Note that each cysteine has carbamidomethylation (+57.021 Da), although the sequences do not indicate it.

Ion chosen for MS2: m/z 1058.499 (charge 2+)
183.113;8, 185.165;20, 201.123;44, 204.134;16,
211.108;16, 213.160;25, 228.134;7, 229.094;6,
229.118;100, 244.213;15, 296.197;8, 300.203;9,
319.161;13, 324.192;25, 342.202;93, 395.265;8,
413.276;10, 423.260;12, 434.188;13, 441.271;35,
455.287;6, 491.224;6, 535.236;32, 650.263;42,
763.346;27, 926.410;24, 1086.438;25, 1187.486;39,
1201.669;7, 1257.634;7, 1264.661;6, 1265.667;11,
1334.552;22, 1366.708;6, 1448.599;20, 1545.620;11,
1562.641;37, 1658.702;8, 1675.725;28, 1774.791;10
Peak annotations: y(2) (204.134); y(3) (319.161); y(4) (434.188); y(5) (535.236); y(6) (650.263); y(7) (763.346); y(8) (926.410); y(9) (1086.438); y(10) (1187.486); y(11) (1334.552); y(12) (1448.599); y(13) (1562.641); y(14) (1675.725); y(15) (1774.791); b(2) (229.118); b(3) (342.202); b(4) (441.271); y(13)-17 (1545.620); y(14)-17 (1658.702); b(2)-18 (211.108); b(3)-18 (324.192); b(4)-18 (423.260); a(2) (201.123); a(4) (413.276); int. VI-28 (185.165); int. VI (213.160); int. LN (228.134); int. NN (229.094)
Peptide call: EVIVLNNFTCYLDTDDGK
Confidence in the match: 0.99
Alternative assignments: none
Elemental formula: C92H142N22O33S
Explained intensity: 89%
Cleavages seen: 15 of 17
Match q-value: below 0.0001
Organism: Entamoeba histolytica
Observed mass: 2114.983 Da

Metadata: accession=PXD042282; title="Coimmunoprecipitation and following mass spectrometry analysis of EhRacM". The sample was obtained from Entamoeba histolytica HM-1:IMSS. Conditions of this sample: strain: HM-1:IMSS; material: trophozoites; genotype: empty vector (pEhEx-HA mock); treatment: DSP crosslinking; medium: BIS medium; extract: anti-HA co-immunoprecipitation eluate. The proteins were cleaved with trypsin. Instrument of acquisition: Orbitrap Fusion Lumos.